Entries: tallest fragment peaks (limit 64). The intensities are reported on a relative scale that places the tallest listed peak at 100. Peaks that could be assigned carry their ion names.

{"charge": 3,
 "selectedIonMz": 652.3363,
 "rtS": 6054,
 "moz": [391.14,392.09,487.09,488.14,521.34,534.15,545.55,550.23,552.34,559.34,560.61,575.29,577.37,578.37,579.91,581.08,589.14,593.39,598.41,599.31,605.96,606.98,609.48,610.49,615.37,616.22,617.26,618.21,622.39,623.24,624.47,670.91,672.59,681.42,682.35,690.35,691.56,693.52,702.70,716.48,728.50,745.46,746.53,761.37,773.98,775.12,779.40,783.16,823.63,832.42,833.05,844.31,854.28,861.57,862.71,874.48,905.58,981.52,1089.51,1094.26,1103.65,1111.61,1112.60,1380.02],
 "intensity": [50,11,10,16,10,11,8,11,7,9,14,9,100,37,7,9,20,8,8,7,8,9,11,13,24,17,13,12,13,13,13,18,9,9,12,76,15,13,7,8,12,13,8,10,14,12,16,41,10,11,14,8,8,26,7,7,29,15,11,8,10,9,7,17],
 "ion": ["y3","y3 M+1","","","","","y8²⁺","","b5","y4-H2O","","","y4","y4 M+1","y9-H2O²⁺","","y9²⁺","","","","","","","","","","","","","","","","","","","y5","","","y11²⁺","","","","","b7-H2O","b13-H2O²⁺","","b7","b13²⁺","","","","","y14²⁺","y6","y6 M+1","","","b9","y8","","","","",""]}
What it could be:
1) FTDSTVQSDIK[+43.0058]LWPFK (strong, 90%)
PTMs: carbamylation on K11; Molecular formula: C91H135N21O27; Error: +1.8 ppm; Backbone bonds with an ion: 9 of 15; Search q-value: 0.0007

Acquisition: Organisms in this study: Triticum aestivum and [Pennisetum] glaucum subsp. monodii. Experimental condition: extract: total protein, SDS-PAGE pre-fractionated, in-gel tryptic digest. The proteins underwent trypsin digestion. Spectra from LTQ Orbitrap Elite, fragmentation method CID. Fragments were measured at unit resolution, so match them within 0.5 m/z.